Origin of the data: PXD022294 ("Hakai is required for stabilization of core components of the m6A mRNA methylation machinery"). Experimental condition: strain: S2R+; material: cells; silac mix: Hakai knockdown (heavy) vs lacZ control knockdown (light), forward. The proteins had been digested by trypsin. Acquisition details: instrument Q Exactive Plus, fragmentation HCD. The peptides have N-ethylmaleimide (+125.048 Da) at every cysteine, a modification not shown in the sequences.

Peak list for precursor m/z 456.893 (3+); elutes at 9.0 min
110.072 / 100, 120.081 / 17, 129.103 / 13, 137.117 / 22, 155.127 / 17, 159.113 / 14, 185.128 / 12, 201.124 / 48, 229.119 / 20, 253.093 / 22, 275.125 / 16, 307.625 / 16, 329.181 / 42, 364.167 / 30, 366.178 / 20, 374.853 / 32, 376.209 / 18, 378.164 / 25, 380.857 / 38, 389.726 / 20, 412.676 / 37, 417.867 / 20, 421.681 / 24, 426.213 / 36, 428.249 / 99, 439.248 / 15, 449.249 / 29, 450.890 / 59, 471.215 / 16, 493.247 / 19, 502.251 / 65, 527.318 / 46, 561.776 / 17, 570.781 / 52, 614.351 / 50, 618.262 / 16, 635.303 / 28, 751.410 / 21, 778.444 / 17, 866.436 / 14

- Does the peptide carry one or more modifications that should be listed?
  Yes; a heavy SILAC label on R12.

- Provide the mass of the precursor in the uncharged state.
  It is 1367.657 Da, since (m/z − 1.00728) × 3 gives that value.

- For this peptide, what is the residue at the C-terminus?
  Arginine (R)

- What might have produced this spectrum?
  VEHHDHSVVSGR[+10.0083] (0.99)

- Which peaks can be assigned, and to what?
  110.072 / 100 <immonium H>, 120.081 / 17 <unknown>, 129.103 / 13 <unknown>, 137.117 / 22 <unknown>, 155.127 / 17 <unknown>, 159.113 / 14 <unknown>, 185.128 / 12 <y_1>, 201.124 / 48 <a_2>, 229.119 / 20 <b_2>, 253.093 / 22 <HD internal>, 275.125 / 16 <HH internal>, 307.625 / 16 <unknown>, 329.181 / 42 <y_3>, 364.167 / 30 <unknown>, 366.178 / 20 <b_3>, 374.853 / 32 <unknown>, 376.209 / 18 <y_7(2+)>, 378.164 / 25 <b_6(2+)>, 380.857 / 38 <y_10(3+)>, 389.726 / 20 <unknown>, 412.676 / 37 <b_7-H2O(2+)>, 417.867 / 20 <unknown>, 421.681 / 24 <b_7(2+)>, 426.213 / 36 <unknown>, 428.249 / 99 <y_4>, 439.248 / 15 <unknown>, 449.249 / 29 <unknown>, 450.890 / 59 <prec-H2O(3+)>, 471.215 / 16 <b_8(2+)>, 493.247 / 19 <y_9-H2O(2+)>, 502.251 / 65 <y_9(2+)>, 527.318 / 46 <y_5>, 561.776 / 17 <y_10-H2O(2+)>, 570.781 / 52 <y_10(2+)>, 614.351 / 50 <y_6>, 618.262 / 16 <b_5>, 635.303 / 28 <y_11(2+)>, 751.410 / 21 <y_7>, 778.444 / 17 <unknown>, 866.436 / 14 <y_8>